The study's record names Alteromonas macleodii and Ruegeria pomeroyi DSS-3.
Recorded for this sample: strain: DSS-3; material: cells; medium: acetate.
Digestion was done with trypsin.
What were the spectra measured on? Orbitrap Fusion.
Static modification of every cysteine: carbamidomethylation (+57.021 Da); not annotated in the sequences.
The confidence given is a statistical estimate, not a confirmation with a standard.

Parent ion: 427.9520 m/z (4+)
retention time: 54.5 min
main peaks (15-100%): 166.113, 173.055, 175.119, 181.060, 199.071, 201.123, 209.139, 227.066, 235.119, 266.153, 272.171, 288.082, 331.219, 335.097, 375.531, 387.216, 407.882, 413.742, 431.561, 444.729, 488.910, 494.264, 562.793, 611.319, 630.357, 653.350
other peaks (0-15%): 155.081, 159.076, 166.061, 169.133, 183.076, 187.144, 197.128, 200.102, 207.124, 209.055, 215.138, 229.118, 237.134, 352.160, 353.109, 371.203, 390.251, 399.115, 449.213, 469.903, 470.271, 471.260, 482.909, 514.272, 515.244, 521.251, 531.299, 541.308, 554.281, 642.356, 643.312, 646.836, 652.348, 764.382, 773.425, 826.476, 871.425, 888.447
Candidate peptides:
#1 EDGDAPHVDLEAERR: 99%
Modified residues: none
Formula: C69H109N23O28
Error: -1.4 ppm
Protein match: Phosphoribosylformylglycinamidine synthase subunit PurL (purL, Q5LS98)
Identified fragments: 166.113 is y2 2+ | 173.055 is internal-DG | 175.119 is y1 | 201.123 is internal-DL-CO | 207.124 is internal-PH-CO | 209.139 is internal-HV-CO | 227.066 is b2-H2O | 229.118 is internal-DL | 235.119 is internal-PH | 237.134 is internal-HV | 266.153 is y4 2+ | 288.082 is internal-DGD | 331.219 is y2 | 352.160 is internal-HVD | 375.531 is y9 3+ | 387.216 is y6 2+ | 399.115 is b4-H2O | 407.882 is y10 3+ | 431.561 is y11 3+ | 444.729 is y7 2+ | 449.213 is internal-PHVD | 469.903 is y12 3+ | 488.910 is y13 3+ | 494.264 is y8 2+ | 514.272 is y4-NH3 | 531.299 is y4 | 554.281 is y9-NH3 2+ | 562.793 is y9 2+ | 611.319 is y10 2+ | 643.312 is y5-NH3 | 646.836 is y11 2+ | 773.425 is y6 | 871.425 is y7-NH3 | 888.447 is y7